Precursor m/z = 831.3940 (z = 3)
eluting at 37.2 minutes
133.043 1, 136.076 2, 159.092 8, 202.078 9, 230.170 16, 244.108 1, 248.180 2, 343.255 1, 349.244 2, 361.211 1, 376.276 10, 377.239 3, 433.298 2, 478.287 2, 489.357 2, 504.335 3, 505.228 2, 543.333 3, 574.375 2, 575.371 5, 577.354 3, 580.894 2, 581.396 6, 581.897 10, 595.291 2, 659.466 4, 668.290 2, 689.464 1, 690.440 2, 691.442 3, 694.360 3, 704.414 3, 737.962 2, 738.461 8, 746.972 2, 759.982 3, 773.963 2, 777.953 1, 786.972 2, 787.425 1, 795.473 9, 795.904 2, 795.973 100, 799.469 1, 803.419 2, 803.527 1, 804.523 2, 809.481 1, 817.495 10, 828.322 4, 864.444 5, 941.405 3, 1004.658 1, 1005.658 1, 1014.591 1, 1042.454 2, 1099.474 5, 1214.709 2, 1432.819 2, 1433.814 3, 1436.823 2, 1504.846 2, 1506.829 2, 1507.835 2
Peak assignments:
133.043  Imm-C(cam)
136.076  Imm-Y
159.092  Imm-W
230.170  intact tag
376.276  y1
504.335  y2
505.228  b2
575.371  y3
668.290  b3
704.414  y4
828.322  b4
864.444  y5
941.405  b5
1042.454  b6
1099.474  b7
Best hit: [TMT6plex]-C[Carbamidomethyl]DYC[Carbamidomethyl]ITGWETLC[Carbamidomethyl]EAQK[TMT6plex]
Confidence: 0.99
Calculated monoisotopic mass: 2491.1587 Da | Precursor mass error: +0.6 ppm | Intensity explained: 23% | Cleavages seen: 11 of 15 | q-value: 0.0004 | Precursor neutral mass: 2491.160 Da

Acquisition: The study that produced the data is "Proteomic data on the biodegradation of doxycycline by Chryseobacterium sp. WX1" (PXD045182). Sample: Chryseobacterium sp. P567. The sample: strain: WX1; material: cells; time: 24 h; medium: doxycycline degradation medium. The proteins underwent trypsin digestion. Acquired on Orbitrap Exploris 480 with HCD.